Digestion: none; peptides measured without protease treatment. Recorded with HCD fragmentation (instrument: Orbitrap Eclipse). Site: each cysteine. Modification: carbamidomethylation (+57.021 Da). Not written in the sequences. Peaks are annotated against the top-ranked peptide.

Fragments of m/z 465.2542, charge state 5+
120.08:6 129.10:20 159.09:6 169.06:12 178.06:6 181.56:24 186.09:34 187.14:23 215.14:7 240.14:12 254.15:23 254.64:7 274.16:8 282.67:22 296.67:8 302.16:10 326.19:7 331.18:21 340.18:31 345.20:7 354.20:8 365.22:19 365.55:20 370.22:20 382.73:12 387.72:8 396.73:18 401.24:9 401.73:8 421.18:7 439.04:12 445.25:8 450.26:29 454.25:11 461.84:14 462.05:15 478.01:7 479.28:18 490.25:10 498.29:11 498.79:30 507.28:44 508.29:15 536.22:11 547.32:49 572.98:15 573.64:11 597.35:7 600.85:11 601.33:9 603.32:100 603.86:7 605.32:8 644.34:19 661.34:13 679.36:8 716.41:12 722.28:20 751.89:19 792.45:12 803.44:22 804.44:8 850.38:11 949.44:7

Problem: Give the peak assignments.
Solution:
421.18: y3
536.22: y4
722.28: y5
850.38: y6
949.44: y7
644.34: y10²⁺
751.89: y12²⁺
572.98: y14³⁺
370.22: b3
507.28: b4
354.20: b6²⁺
274.16: b7³⁺
454.25: b8²⁺
120.08: b2-NH3²⁺
490.25: b4-NH3
345.20: b6-H2O²⁺
803.44: b7-NH3
401.73: b7-H2O²⁺
445.25: b8-H2O²⁺
792.45: b14-NH3²⁺
461.84: precursor-NH3⁵⁺
462.05: precursor-NH3⁵⁺ isotope

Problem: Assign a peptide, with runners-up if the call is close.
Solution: RVNHVTLSQPKIVKWDRDM
Confidence in the match: confident

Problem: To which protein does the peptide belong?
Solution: Beta-2-microglobulin (B2M, P61769), residues 101 to 119.